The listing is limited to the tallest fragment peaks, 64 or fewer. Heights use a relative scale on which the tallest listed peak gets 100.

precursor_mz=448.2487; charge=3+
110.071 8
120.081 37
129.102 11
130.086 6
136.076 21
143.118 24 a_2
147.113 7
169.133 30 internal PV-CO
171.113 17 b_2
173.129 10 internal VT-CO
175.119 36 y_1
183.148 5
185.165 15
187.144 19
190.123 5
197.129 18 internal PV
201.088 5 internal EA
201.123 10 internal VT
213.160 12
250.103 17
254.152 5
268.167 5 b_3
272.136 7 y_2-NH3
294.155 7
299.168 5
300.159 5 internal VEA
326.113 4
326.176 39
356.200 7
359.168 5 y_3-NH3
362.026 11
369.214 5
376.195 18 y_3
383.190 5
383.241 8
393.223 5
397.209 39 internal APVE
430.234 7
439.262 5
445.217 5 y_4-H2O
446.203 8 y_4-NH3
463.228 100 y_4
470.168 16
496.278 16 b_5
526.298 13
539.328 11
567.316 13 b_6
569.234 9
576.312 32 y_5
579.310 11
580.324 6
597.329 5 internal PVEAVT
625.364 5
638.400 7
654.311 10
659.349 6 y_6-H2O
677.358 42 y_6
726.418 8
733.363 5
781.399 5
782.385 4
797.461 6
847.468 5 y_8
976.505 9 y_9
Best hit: VAPVEAVTISSNR
Confidence: confident
Modifications: none | Molecular formula: C57H99N17O20 | Calculated mass: 1341.7252 Da | Precursor mass error: -0.7 ppm | Bond coverage: 10 of 12 | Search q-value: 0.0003 | Organism: Drosophila melanogaster | Measured neutral mass: 1341.724 Da | Stretches of unproven order: V1-A2, S11-N12

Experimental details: Species of origin: Drosophila melanogaster. Conditions of this sample: strain: Schneider 2 (S2) cells; material: cultured cells; medium: Sf-900II serum-free medium. Proteolytic enzyme: trypsin.